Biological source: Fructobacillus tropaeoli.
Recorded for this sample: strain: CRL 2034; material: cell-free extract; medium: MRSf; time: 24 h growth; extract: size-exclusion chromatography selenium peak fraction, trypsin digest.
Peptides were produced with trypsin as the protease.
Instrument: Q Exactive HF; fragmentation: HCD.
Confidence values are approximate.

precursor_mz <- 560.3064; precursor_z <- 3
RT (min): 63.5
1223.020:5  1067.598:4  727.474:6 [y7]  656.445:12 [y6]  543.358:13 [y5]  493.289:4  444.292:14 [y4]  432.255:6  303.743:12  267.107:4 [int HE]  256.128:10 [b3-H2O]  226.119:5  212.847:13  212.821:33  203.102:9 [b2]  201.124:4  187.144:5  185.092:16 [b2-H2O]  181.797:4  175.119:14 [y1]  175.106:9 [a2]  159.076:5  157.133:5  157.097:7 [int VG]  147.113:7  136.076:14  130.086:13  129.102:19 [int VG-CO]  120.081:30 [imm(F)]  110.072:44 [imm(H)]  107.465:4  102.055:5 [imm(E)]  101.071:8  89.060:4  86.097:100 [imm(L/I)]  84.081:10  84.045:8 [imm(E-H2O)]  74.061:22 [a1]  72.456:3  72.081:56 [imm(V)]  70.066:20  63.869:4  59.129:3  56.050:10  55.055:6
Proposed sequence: TTAFHEAGHALVGLVR
Estimated confidence: 90%
Elemental formula: C75H119N23O21 | Theoretical neutral mass: 1677.8951 Da | Explained intensity: 65% | Bond coverage: 6 of 15 | Protein: ATP-dependent zinc metalloprotease FtsH (ftsH, A0ABN9YVI6) | Position in protein: 447-462 | Measured neutral mass: 1677.897 Da